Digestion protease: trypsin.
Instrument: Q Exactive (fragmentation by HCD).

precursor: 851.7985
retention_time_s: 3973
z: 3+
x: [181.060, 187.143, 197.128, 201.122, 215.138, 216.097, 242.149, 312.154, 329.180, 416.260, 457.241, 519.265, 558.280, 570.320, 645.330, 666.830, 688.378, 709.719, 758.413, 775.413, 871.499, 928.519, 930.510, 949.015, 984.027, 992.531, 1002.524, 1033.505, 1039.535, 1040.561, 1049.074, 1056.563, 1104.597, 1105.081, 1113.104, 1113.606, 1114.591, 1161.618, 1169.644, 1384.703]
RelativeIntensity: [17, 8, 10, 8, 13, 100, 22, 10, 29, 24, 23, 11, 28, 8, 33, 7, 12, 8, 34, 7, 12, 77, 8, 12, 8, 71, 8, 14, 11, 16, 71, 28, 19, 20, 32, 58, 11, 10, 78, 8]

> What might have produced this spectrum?
SQLQISNNRTLELQGLINDLQR (99%)

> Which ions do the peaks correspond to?
y3 416.260
y5 645.330
y6 758.413
y7 871.499
y8 928.519
y16++ 949.015
y17++ 992.531
y18++ 1049.074
y19++ 1113.104
b2 216.097
b3 329.180
b4 457.241
b5 570.320
b12 1384.703
y17-NH3++ 984.027
y18-NH3++ 1040.561
y19-NH3++ 1104.597
b3-NH3 312.154
internal TL-CO 187.143
internal TL-H2O 197.128
internal IS 201.122
internal TL 215.138
internal QL 242.149
y19++ iso1 1113.606

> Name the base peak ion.
It is b2 at m/z 216.097: the first 2 residues (SQ), charge 1+.

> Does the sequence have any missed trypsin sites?
Total missed: 1 (after R9).

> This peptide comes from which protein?
Desmoplakin (DSP, P15924), residues 1754 to 1775.

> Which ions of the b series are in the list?
b2, b3, b4, b5 and b12.